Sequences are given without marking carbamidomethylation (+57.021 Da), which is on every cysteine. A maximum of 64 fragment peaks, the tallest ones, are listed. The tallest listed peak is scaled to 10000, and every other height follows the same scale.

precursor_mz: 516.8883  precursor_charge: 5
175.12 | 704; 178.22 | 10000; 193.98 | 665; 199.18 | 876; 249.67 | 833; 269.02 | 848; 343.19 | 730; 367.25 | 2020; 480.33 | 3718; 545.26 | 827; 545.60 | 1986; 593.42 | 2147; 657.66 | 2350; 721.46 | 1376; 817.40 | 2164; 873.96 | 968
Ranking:
1. RPLILQLIFSKTEHAEFLHCK (90%)
Chemical formula: C119H190N32O30S; Calculated mass: 2579.4046 Da; Mass error: +0.2 ppm; Matched intensity: 40%; Protein match: Dynamin-2 (DNM2, P50570); Residues: 67-87; Protein's organism: Homo sapiens; Neutral mass: 2579.405 Da; Order not shown by the fragments: R1-L3, F9-K21
Peak assignments: 175.12 = b3-H2O++, 367.25 = b3, 480.33 = b4, 545.26 = y13+++, 593.42 = b5, 721.46 = b6, 817.40 = y13++

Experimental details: Taxonomy: Homo sapiens. HEK293T lysates trypsin-digested; K-ε-GG ubiquitin remnant peptides enriched (PTMScan kit); EASY-nLC 1200 C18 120-min gradient; Orbitrap Fusion Lumos DDA, HCD 30%. The sample: strain: HEK293T; material: cells; genotype: mysterin RING finger and RZ finger mutant (H4014N/H4509A) overexpression; extract: K-ε-GG ubiquitin remnant peptide enrichment. The sample was digested using trypsin. Acquired on Orbitrap Fusion Lumos with HCD.